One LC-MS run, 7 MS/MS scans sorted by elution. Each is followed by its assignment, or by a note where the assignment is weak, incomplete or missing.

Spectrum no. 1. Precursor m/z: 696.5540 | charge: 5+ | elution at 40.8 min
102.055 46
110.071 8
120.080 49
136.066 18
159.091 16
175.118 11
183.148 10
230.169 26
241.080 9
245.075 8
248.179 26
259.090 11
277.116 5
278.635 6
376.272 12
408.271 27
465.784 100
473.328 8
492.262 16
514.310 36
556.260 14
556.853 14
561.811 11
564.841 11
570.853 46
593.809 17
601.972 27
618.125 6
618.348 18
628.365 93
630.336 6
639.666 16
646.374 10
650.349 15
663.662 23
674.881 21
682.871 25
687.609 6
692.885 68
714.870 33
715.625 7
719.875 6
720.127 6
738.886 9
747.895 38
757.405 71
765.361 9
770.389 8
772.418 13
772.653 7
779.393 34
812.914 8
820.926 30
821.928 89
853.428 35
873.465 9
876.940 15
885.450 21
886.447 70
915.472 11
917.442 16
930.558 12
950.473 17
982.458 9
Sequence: [+229.1629]-K[+229.1629]IDDPIDEEEEFEELK[+229.1629]GSEPHM[+15.9949]R picked at isotope +3
Estimated probability: 0.99
PTMs: a TMT 6/10/11-plex tag on the N-terminus, a TMT 6/10/11-plex tag on K1, a TMT 6/10/11-plex tag on K16 and oxidation on M22
Intensity explained: 70%
Observed mass: 3477.734 Da (M+3 peak)
Assignments: b4++ 465.784 | b7++ 628.365 | b10++ 821.928 | b9++ 757.405 | b11++ 886.447 | b8++ 692.885 | F immonium 120.080 | b6++ 570.853 | E immonium 102.055 | b5++ 514.310 | y11++ 779.393 | y10++ 714.870 | b3++ 408.271 | whole tag 230.169 | y10-CH4SO++ 682.871 | y13-CH4SO++ 885.450 | y9-CH4SO++ 618.348 | y8++ 593.809 | y4-CH4SO 492.262 | y13++ 917.442 | y9++ 650.349 | y4 556.260 | b4 930.558 | y8-CH4SO++ 561.811 | y1 175.118 | internal EE 259.090 | y7-CH4SO 765.361 | internal EE-H2O 241.080 | internal DE 245.075 | H immonium 110.071 | y11-H2O++ 770.389 | b10-H2O++ 812.914 | y4++ 278.635 | internal EF 277.116

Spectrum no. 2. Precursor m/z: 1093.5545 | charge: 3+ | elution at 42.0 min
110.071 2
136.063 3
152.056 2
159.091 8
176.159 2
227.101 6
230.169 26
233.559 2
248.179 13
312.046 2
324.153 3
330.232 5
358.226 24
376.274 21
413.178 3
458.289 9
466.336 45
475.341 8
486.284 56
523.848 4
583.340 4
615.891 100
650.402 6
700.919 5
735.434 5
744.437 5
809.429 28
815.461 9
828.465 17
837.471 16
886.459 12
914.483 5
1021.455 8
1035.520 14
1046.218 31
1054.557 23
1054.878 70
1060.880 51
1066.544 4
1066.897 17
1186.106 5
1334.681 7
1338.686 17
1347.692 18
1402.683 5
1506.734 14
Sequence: [+229.1629]-QQPPEPEWIGDGESTS[+79.9663]PSDK[+229.1629]VVK[+229.1629] picked at isotope +1
Estimated probability: 0.95
PTMs: a TMT 6/10/11-plex tag on the N-terminus, phosphorylation on S16, a TMT 6/10/11-plex tag on K20 and a TMT 6/10/11-plex tag on K23
Intensity explained: 60%
Observed mass: 3277.642 Da (M+1 peak)
Assignments: y7++ 615.891 | b2 486.284 | y4++ 466.336 | b5 809.429 | whole tag 230.169 | b1 358.226 | y1 376.274 | y21-H3PO4++ 1347.692 | y12-H3PO4++ 837.471 | b11 1506.734 | b7 1035.520 | y12++ 886.459 | a2 458.289 | y2 475.341 | W immonium 159.091 | b9 1334.681 | internal PE 227.101 | y8-H3PO4++ 650.402 | y10-H3PO4++ 744.437 | a1 330.232 | y9-H3PO4++ 700.919 | y5++ 523.848 | b3 583.340 | internal PEW 413.178 | internal PPE 324.153

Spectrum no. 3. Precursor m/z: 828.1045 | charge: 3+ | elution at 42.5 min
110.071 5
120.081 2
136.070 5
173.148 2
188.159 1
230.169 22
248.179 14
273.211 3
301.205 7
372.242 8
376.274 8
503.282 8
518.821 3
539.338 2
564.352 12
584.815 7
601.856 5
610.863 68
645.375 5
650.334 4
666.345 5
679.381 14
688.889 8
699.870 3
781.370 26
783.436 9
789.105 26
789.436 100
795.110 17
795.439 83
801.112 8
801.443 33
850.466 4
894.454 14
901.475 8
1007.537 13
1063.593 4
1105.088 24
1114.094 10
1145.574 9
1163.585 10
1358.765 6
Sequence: [+229.1629]-AAMYDIISS[+79.9663]PSK[+229.1629]DSTK[+229.1629] picked at isotope +1
Estimated probability: 0.95
PTMs: a TMT 6/10/11-plex tag on the N-terminus, phosphorylation on S9, a TMT 6/10/11-plex tag on K12 and a TMT 6/10/11-plex tag on K16
Intensity explained: 54%
Observed mass: 2481.292 Da (M+1 peak)
Assignments: precursor-H3PO4+++ M+1 795.439 | y7++ 610.863 | b5 781.370 | whole tag 230.169 | precursor-H3PO4+++ 795.110 | b6 894.454 | y4 679.381 | b7 1007.537 | y3 564.352 | b9-H3PO4 1163.585 | y1 376.274 | b2 372.242 | y9-H3PO4++ 688.889 | b3 503.282 | b1 301.205 | y8-H3PO4++ 645.375 | b4 666.345 | y7-H2O++ 601.856 | y5++ 518.821 | a1 273.211

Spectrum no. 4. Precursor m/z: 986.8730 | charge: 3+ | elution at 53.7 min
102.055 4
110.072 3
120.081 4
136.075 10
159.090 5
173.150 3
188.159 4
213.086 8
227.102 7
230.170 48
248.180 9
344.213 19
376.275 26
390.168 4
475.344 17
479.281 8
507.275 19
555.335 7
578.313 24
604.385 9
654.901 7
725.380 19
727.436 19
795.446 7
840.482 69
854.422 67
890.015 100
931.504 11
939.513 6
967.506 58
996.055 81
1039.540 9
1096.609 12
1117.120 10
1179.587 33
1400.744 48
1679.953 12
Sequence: [+229.1629]-NYAFEIPDVPEK[+229.1629]SEYLEVK[+229.1629] picked at isotope +1
Estimated probability: 0.99
PTMs: a TMT 6/10/11-plex tag on the N-terminus, a TMT 6/10/11-plex tag on K12 and a TMT 6/10/11-plex tag on K19
Intensity explained: 88%
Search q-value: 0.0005
Observed mass: 2957.597 Da (M+1 peak)
Assignments: y11++ 890.015 | y13++ 996.055 | y10++ 840.482 | b5 854.422 | b6 967.506 | whole tag 230.170 | b8 1179.587 | y1 376.275 | b3 578.313 | b2 507.275 | y8++ 727.436 | b4 725.380 | b1 344.213 | y2 475.344 | y7 1096.609 | y10 1679.953 | b12++ 931.504 | y15++ 1117.120 | Y immonium 136.075 | b14++ 1039.540 | y3 604.385 | internal PD 213.086 | a2 479.281 | internal PE 227.102 | a6 939.513 | F immonium 120.081 | E immonium 102.055

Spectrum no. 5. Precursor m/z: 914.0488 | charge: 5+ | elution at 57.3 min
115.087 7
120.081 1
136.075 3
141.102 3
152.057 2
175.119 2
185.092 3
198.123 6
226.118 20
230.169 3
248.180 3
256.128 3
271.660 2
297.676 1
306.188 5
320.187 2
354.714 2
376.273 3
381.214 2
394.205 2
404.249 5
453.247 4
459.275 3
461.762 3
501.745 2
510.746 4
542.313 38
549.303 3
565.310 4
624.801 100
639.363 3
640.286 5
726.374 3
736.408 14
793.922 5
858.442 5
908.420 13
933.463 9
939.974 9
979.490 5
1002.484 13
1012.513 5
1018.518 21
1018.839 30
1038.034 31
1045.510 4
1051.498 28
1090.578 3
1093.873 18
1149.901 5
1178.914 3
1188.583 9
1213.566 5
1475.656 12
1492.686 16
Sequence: [+229.1629]-TQT[+79.9663]PPVSPAPQPTEERLPSS[+79.9663]PVYEDAASFK[+229.1629]AELSYR picked at isotope +2
Estimated probability: 0.70
Not ruled out: [+229.1629]-TQT[+79.9663]PPVSPAPQPTEERLPS[+79.9663]SPVYEDAASFK[+229.1629]AELSYR picked at isotope +2 - 0.05; [+229.1629]-TQT[+79.9663]PPVS[+79.9663]PAPQPTEERLPSSPVYEDAASFK[+229.1629]AELSYR picked at isotope +2 - 0.05; something unlisted - 0.20
Observed mass: 4565.208 Da (M+2 peak)
Assignments, taking the likeliest candidate: b3-H3PO4 542.313 | y16++ 1038.034 | internal PQ 226.118 | y11++ 736.408 | b7-H2O 1002.484 | y14++ 939.974 | b9 1188.583 | b6 933.463 | internal PQ-CO 198.123 | y28+++ 1149.901 | y12++ 793.922 | b3 640.286 | y19++ 1213.566 | y13++ 858.442 | b4-H3PO4 639.363 | b2 459.275 | internal SPA 256.128 | whole tag 230.169 | internal SP 185.092 | Y immonium 136.075 | internal PPVSPA 549.303 | internal PTEERL 726.374 | y1 175.119 | internal PPVS 381.214 | internal PAPQ 394.205 | F immonium 120.081

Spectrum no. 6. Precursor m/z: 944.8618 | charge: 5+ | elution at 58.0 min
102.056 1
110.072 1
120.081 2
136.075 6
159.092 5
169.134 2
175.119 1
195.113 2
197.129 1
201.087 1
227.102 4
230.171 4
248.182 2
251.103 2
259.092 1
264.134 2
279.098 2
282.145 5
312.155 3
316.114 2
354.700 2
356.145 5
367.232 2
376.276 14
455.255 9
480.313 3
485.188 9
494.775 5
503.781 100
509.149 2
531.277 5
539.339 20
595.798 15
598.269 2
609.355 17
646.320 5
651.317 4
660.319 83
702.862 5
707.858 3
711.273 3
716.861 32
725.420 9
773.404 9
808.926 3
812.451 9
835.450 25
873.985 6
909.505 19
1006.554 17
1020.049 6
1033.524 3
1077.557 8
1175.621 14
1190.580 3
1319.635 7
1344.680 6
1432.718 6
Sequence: [+229.1629]-HLEPEPEEEIIAEDYDDDPVDYEATRLEGLPPSWYK[+229.1629] picked at isotope +2
Estimated probability: 0.99
PTMs: a TMT 6/10/11-plex tag on the N-terminus and a TMT 6/10/11-plex tag on K36
Intensity explained: 95%
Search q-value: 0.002
Observed mass: 4719.273 Da (M+2 peak)
Assignments: y6++ 503.781 | b9++ 660.319 | b10++ 716.861 | b5 835.450 | y2 539.339 | y5 909.505 | b3 609.355 | y6 1006.554 | b8++ 595.798 | y18++ 1175.621 | y1 376.276 | b11++ 773.404 | y3 725.420 | y4 812.451 | internal EPEE 485.188 | y5++ 455.255 | y16++ 1077.557 | b9 1319.635 | y15++ 1020.049 | b10 1432.718 | Y immonium 136.075 | y13++ 873.985 | b7++ 531.277 | internal EPE 356.145 | internal PPS 282.145 | W immonium 159.092 | y6-H2O++ 494.775 | internal EP 227.102 | whole tag 230.171 | b9-H2O++ 651.317 | b2 480.313 | b12++ 808.926 | b10-H2O++ 707.858 | b8 1190.580 | internal DPV 312.155 | internal PEEEI 598.269 | internal PP 195.113 | internal DYDD 509.149 | internal DY-CO 251.103 | y3-NH3++ 354.700 | b1 367.232 | internal PPS-H2O 264.134 | internal AED 316.114 | internal PV-CO 169.134 | internal DY 279.098 | internal AE 201.087 | internal EE 259.092 | E immonium 102.056 | H immonium 110.072 | internal PV 197.129

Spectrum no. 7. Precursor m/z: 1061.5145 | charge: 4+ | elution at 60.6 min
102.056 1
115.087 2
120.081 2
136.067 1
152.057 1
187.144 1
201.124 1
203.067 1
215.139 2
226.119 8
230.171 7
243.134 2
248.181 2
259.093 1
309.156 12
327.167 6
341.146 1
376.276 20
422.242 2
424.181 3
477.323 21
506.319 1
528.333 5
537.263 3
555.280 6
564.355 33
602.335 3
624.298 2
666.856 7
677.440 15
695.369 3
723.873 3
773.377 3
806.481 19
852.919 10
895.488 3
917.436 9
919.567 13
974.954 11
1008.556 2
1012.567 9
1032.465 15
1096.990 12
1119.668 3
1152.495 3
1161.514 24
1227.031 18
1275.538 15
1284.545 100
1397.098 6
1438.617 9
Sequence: [+229.1629]-K[+229.1629]EAEGTEEGGEEEDDEEMDPQTIDSLIELSTK[+229.1629] picked at isotope +2
Estimated probability: 0.98
PTMs: a TMT 6/10/11-plex tag on the N-terminus, a TMT 6/10/11-plex tag on K1 and a TMT 6/10/11-plex tag on K32
Intensity explained: 90%
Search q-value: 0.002
Observed mass: 4242.029 Da (M+2 peak)
Assignments: b19++ 1284.545 | y3 564.355 | b17++ 1161.514 | y2 477.323 | y1 376.276 | y5 806.481 | b18++ 1227.031 | b15++ 1032.465 | y4 677.440 | b19-H2O++ 1275.538 | y6 919.567 | internal PQT-H2O 309.156 | b16++ 1096.990 | b14++ 974.954 | b12++ 852.919 | b13++ 917.436 | b22-H2O++ 1438.617 | internal PQ 226.119 | whole tag 230.171 | b8++ 666.856 | b21++ 1397.098 | internal PQT 327.167 | internal PQTID 555.280 | b10++ 723.873 | b7++ 602.335 | b17-H2O++ 1152.495 | b9++ 695.369 | internal IE 243.134 | internal TI 215.139 | internal TI-CO 187.144 | internal DPQ 341.146 | E immonium 102.056 | internal EE 259.093 | internal DS 203.067 | internal SL 201.124

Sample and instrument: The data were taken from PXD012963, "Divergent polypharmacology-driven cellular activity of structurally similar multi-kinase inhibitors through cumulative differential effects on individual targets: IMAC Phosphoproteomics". Sampled organism(s): Homo sapiens. Conditions of this sample: strain: NCI-H1155; material: cells; health: lung cancer cell line; dose: 1 µM; time: 3 h; extract: IMAC phosphopeptide enrichment; tmt channels: DMSO vehicle, foretinib, cabozantinib (duplicates each). Enzymatic digestion was performed using trypsin. Instrument for these spectra: Q Exactive.